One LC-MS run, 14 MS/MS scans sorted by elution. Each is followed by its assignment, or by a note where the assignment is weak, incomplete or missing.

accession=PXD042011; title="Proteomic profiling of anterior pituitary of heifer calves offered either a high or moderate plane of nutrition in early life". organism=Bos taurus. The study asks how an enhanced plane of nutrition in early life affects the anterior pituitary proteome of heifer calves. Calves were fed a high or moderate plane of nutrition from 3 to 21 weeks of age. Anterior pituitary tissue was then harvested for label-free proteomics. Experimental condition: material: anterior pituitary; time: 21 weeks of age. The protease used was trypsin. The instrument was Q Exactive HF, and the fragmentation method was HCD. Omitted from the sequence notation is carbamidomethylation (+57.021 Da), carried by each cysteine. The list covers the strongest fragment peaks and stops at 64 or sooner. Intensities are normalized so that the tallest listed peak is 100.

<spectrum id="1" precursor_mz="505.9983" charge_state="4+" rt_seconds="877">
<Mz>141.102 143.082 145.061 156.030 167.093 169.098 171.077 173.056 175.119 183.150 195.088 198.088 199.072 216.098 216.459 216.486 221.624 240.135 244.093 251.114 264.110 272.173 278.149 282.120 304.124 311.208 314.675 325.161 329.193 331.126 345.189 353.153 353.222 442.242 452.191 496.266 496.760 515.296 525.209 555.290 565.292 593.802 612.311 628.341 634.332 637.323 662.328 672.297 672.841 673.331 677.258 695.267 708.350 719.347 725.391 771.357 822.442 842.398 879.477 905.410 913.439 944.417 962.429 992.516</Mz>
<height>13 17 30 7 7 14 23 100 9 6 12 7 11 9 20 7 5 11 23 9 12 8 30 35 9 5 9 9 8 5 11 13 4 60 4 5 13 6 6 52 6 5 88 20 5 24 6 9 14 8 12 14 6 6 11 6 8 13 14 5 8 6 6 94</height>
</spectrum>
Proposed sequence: no confident match

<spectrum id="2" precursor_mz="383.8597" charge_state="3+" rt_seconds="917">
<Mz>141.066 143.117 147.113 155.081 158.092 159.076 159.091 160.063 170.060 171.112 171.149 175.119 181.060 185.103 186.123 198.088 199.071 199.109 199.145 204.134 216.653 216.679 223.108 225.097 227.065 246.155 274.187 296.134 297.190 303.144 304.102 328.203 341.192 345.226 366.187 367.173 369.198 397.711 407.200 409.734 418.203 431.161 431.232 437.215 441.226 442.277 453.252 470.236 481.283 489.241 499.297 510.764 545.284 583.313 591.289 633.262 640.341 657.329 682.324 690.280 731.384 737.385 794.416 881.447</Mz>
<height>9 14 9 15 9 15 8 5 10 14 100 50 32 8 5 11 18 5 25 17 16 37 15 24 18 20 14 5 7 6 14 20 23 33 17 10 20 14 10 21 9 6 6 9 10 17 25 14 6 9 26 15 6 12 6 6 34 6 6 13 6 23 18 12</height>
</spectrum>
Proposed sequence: EDSYRGPAVR, probability 0.99
PTMs: none
Elemental formula: C48H76N16O17
Theoretical neutral mass: 1148.5574 Da
Stretches of unproven order: none
Ion assignments: 158.092 (y1-NH3), 175.119 (y1), 227.065 (b2-H2O), 274.187 (y2), 328.203 (y6(2+)), 345.226 (y3), 407.200 (internal SYR), 409.734 (y7(2+)), 442.277 (y4), 453.252 (y8(2+)), 499.297 (y5), 510.764 (y9(2+)), 633.262 (b5-H2O), 690.280 (b6-H2O)

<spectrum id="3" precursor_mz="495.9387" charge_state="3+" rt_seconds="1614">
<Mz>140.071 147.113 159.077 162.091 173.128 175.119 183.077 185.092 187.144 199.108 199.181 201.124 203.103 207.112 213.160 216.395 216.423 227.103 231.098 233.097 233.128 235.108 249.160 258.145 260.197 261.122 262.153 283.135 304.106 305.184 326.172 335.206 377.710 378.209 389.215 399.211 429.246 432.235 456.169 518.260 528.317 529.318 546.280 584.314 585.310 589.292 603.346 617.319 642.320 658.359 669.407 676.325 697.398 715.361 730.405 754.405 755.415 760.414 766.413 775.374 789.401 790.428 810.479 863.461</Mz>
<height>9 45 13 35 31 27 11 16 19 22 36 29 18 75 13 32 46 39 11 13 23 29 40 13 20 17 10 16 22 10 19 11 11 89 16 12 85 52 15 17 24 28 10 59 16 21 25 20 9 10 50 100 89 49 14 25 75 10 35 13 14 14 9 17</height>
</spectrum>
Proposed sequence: IREANLLSAENQK, probability 0.99
PTMs: none
Elemental formula: C62H108N20O22
Theoretical neutral mass: 1484.7947 Da
Stretches of unproven order: I1-N5, N11-Q12
Ion assignments: 147.113 (y1), 258.145 (y2-NH3), 389.215 (y3), 518.260 (y4), 584.314 (b5), 589.292 (y5), 669.407 (a6), 676.325 (y6), 697.398 (b6), 789.401 (y7), 810.479 (b7)

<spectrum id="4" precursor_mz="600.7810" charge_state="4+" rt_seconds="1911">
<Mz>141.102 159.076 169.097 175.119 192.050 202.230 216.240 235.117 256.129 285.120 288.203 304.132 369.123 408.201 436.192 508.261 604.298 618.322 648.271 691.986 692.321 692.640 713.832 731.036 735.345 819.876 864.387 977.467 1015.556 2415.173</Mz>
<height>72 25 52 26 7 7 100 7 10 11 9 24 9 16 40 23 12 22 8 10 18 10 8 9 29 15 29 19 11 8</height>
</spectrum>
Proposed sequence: ASPAPGSGHPDGPGTHLEMNSLDR, probability 0.90
PTMs: none
Elemental formula: C99H154N32O36S
Theoretical neutral mass: 2399.0924 Da
Stretches of unproven order: A1-S2, P5-H9, P10-D11, G12-H16, N20-D23
Ion assignments: 159.076 (b2), 175.119 (y1), 256.129 (b3), 436.192 (internal PGSGH), 604.298 (y5), 691.986 (y20(3+)), 692.321 (y20(3+)+i), 713.832 (y13(2+)), 735.345 (y6), 819.876 (y15(2+)), 864.387 (y7), 977.467 (y8)

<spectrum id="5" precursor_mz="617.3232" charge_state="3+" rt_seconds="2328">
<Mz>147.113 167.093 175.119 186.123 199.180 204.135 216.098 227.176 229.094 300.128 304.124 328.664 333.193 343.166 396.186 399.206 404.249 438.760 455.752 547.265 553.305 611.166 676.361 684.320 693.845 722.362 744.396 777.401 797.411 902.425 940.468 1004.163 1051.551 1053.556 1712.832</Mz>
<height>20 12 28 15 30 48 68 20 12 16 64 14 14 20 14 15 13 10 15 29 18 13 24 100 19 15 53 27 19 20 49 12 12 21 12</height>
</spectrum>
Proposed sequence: QRFDHILYTGNTTVGK, probability 0.99
PTMs: none
Elemental formula: C82H128N24O25
Theoretical neutral mass: 1848.9482 Da
Stretches of unproven order: Q1-D4, G10-T12, T13-V14
Ion assignments: 147.113 (y1), 186.123 (y2-H2O), 199.180 (internal IL-CO), 204.135 (y2), 216.098 (internal NT), 227.176 (internal IL), 399.206 (b6(2+)), 404.249 (y4), 455.752 (b7(2+)), 547.265 (b4), 676.361 (y7), 684.320 (b5), 777.401 (y8), 797.411 (b6), 940.468 (y9), 1053.556 (y10)

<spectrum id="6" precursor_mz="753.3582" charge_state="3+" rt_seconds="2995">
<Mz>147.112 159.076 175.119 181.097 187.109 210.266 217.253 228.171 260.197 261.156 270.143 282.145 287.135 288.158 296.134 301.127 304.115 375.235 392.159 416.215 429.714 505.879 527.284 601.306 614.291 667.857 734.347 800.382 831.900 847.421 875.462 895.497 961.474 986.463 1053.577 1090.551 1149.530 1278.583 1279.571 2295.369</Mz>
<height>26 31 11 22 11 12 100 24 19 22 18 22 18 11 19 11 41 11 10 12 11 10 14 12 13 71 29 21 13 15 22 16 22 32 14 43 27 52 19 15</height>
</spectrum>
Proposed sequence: SAQPPEFDSGVETLSVHTDNK, probability 0.90
PTMs: none
Elemental formula: C96H148N26O37
Theoretical neutral mass: 2257.0499 Da
Stretches of unproven order: S1-A2, P4-L14, S15-V16, H17-D19
Ion assignments: 147.112 (y1), 159.076 (b2), 261.156 (y2), 287.135 (b3), 614.291 (y5), 800.382 (y7), 986.463 (y18(2+))

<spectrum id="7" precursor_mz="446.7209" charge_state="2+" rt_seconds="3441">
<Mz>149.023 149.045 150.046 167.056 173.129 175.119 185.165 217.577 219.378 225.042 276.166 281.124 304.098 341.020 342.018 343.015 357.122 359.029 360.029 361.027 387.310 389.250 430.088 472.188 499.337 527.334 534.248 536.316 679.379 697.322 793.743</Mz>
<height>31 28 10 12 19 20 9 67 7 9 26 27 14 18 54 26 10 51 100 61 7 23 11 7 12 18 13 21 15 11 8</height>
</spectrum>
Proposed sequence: (pyro)-QGGMFLTR, probability 0.90
PTMs: cyclisation to pyroglutamate on the N-terminus
Elemental formula: C39H61N11O11S
Theoretical neutral mass: 891.4273 Da
Stretches of unproven order: Q1-M4
Ion assignments: 175.119 (y1), 276.166 (y2), 357.122 (b4), 389.250 (y3), 536.316 (y4)

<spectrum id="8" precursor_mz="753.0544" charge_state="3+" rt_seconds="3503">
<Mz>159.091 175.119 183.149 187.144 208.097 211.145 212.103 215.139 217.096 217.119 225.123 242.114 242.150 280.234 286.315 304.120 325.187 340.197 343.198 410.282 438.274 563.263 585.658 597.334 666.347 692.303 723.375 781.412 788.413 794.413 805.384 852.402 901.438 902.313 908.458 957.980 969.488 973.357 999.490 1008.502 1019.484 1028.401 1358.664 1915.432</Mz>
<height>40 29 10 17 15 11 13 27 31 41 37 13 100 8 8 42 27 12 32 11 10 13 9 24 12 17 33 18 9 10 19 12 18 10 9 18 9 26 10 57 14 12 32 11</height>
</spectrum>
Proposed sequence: LQTLVSEQPNKDVLEQMER, probability 0.99
PTMs: none
Elemental formula: C95H161N27O34S
Theoretical neutral mass: 2256.1420 Da
Stretches of unproven order: L1-Q2, V5-Q8, P9-K11, D12-V13, Q16-E18
Ion assignments: 175.119 (y1), 187.144 (internal TL-CO), 212.103 (internal PN), 215.139 (internal TL), 225.123 (b2-NH3), 242.150 (b2), 325.187 (b3-H2O), 340.197 (internal PNK), 343.198 (b3), 438.274 (b4-H2O), 563.263 (y4), 692.303 (y5), 805.384 (y6), 901.438 (y15(2+)), 957.980 (y16(2+)), 999.490 (y17-H2O(2+)), 1008.502 (y17(2+)), 1019.484 (y8), 1358.664 (y11)

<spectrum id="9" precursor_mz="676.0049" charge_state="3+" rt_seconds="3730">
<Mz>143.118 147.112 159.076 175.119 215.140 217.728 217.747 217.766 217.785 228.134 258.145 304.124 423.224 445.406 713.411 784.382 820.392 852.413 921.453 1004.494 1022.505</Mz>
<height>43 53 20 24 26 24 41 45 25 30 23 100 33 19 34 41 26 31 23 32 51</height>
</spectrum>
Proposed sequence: GRDVYTAGIATHFVDFEK, probability 0.90
PTMs: none
Elemental formula: C92H136N24O28
Theoretical neutral mass: 2024.9956 Da
Stretches of unproven order: G1-G8, I9-A10, F13-D15, F16-E17
Ion assignments: 147.112 (y1), 258.145 (y2-H2O), 423.224 (y3), 784.382 (y6), 820.392 (b8), 921.453 (y7), 1004.494 (y8-H2O), 1022.505 (y8)

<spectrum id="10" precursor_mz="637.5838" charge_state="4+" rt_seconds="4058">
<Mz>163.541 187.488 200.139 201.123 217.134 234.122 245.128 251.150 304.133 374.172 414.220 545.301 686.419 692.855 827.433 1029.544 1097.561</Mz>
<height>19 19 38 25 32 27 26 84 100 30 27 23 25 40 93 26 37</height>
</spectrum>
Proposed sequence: LHPEAQHLPLPNPFEPGQEQLR, probability 0.60
Ion assignments: 251.150 (b2), 374.172 (internal PFE), 414.220 (y7(2+)), 545.301 (y4), 827.433 (y7)

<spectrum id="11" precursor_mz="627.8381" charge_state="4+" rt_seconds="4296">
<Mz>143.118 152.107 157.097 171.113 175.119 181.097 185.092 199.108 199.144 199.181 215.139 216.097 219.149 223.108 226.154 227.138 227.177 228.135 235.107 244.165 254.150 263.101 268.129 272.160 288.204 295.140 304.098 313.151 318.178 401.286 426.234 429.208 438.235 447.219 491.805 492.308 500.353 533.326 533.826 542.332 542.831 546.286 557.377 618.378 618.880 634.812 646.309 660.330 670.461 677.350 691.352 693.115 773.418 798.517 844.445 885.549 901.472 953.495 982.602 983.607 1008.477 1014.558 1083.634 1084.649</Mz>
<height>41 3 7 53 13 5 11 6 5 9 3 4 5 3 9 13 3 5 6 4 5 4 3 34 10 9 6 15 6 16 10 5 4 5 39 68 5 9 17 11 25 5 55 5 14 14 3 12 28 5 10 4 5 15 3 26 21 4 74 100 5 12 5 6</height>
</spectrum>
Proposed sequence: FRGHLDNISNNLLIGAINVENGK, probability 0.90
PTMs: none
Elemental formula: C109H178N34O34
Theoretical neutral mass: 2507.3245 Da
Stretches of unproven order: F1-I8, S9-N11, N21-K23
Ion assignments: 318.178 (y3), 429.208 (y4-H2O), 447.219 (y4), 546.286 (y5), 634.812 (b11(2+)), 660.330 (y6), 691.352 (b12(2+)), 773.418 (y7), 844.445 (y8), 901.472 (y9), 953.495 (b8), 1014.558 (y10)

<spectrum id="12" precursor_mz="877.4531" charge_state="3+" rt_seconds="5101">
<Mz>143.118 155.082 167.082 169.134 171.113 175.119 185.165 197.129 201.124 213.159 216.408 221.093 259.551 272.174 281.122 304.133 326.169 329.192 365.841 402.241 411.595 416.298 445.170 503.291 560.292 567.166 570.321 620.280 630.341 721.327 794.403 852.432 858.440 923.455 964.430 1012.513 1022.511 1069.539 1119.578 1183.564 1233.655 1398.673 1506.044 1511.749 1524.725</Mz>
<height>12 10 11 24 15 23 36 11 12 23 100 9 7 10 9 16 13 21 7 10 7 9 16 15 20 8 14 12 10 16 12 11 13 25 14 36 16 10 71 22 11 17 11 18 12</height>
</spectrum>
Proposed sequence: LGLGDSVDLHVYEIPVEYQTVQR, probability 0.90
PTMs: none
Elemental formula: C118H184N30O38
Theoretical neutral mass: 2629.3388 Da
Stretches of unproven order: L1-G2, L3-E13, Y18-Q19, V21-Q22
Ion assignments: 143.118 (a2), 171.113 (b2), 175.119 (y1), 326.169 (internal PVE), 402.241 (y3), 503.291 (y4), 560.292 (y9(2+)), 794.403 (y6), 852.432 (b9-H2O), 923.455 (y7), 1022.511 (y8), 1119.578 (y9), 1398.673 (b13), 1511.749 (b14)

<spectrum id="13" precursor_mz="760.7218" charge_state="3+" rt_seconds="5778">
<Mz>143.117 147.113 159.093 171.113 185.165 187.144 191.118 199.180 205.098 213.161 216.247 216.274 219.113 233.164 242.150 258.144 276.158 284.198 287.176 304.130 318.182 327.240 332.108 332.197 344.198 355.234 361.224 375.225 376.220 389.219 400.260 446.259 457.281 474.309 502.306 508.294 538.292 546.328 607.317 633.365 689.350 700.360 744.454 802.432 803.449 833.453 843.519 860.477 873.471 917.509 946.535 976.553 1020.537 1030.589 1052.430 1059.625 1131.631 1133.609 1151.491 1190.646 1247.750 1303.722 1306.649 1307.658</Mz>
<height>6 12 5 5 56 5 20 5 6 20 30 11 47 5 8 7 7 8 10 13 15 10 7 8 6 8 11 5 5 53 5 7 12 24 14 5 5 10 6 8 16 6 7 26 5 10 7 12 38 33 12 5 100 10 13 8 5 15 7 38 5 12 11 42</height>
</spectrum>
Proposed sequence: TSDAGQMFDVVVIGGGISGLSAAK, probability 0.90
PTMs: none
Elemental formula: C98H162N26O34S
Theoretical neutral mass: 2279.1467 Da
Stretches of unproven order: T1-V10, G16-I17, G19-L20, S21-A23
Ion assignments: 147.113 (y1), 376.220 (y4), 546.328 (y6), 633.365 (y7), 803.449 (y9), 860.477 (y10), 917.509 (y11), 1030.589 (y12), 1052.430 (b10), 1151.491 (b11)
Probably mixed in: FALGIFAINEAVEK, 2+, precursor 761.42. Ions: 219.113 (b2), 276.158 (y2), 332.197 (b3), 375.225 (y3), 389.219 (b4), 446.259 (y4), 502.306 (b5), 689.350 (y6), 802.432 (y7), 873.471 (y8), 1020.537 (y9), 1190.646 (y11), 1303.722 (y12)

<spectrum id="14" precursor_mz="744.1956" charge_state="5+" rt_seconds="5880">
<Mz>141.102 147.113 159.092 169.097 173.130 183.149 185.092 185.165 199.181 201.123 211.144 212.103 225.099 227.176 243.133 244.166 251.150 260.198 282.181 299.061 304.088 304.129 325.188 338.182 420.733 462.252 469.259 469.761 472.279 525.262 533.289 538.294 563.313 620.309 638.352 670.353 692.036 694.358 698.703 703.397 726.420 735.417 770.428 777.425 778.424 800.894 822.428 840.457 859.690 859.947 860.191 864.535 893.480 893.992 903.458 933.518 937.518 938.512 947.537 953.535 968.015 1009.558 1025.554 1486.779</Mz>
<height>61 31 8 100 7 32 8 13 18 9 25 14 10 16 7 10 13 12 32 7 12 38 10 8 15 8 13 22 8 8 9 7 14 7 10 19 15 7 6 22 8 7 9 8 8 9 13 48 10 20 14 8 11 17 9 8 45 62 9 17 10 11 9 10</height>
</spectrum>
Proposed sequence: APLPNLEALHQAEIELSEHALTVDTAIHTDNLLK, probability 0.90
PTMs: none
Elemental formula: C164H266N44O54
Theoretical neutral mass: 3715.9421 Da
Stretches of unproven order: A1-P2, P4-E13, I14-A20, L21-T22, V23-D24, T25-A26, T29-D30, N31-L32
Ion assignments: 141.102 (a2), 147.113 (y1), 169.097 (b2), 244.166 (y4(2+)), 260.198 (y2), 282.181 (b3), 325.188 (internal LPN), 420.733 (y7(2+)), 563.313 (y10(2+)), 638.352 (internal PNLEAL), 670.353 (y12(2+)), 703.397 (y6), 777.425 (y14(2+)), 778.424 (y21(3+)), 840.457 (y7), 953.535 (y8)